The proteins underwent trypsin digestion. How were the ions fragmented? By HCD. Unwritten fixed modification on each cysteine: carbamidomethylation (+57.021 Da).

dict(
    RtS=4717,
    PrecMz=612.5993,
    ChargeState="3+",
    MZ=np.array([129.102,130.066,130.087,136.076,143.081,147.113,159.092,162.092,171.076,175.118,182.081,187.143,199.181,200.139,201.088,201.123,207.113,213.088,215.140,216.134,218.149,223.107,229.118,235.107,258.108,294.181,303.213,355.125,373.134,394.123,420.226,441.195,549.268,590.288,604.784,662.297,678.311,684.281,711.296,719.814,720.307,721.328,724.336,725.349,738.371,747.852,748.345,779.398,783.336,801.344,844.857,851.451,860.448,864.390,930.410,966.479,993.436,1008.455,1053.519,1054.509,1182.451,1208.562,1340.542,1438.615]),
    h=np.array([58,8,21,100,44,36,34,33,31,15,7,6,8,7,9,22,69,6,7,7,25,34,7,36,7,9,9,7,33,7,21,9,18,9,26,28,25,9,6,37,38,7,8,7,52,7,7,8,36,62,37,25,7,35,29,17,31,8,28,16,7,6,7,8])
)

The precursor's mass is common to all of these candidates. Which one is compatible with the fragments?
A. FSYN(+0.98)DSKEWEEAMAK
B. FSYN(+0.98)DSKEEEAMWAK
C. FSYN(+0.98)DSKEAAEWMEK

FSYN(+0.98)DSKEWEEAMAK, candidate A. Count the b and y ions that match: 15 for A, 12 for B and 11 for C.

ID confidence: 99%
Ions assigned: {"129.10": "y1-H2O", "130.09": "y1-NH3", "136.08": "immonium Y", "147.11": "y1", "159.09": "immonium W", "200.14": "y2-H2O", "201.09": "internal EA", "201.12": "y2-NH3", "207.11": "a2", "216.13": "internal SK", "218.15": "y2", "235.11": "b2", "394.12": "internal YN(+0.98)D", "420.23": "y4", "549.27": "y5", "604.78": "y10 2+", "662.30": "y11 2+", "678.31": "y6", "711.30": "y12-NH3 2+", "719.81": "y12 2+", "801.34": "y13 2+", "844.86": "y14 2+", "864.39": "y7", "993.44": "y8", "1208.56": "y10", "1438.62": "y12"}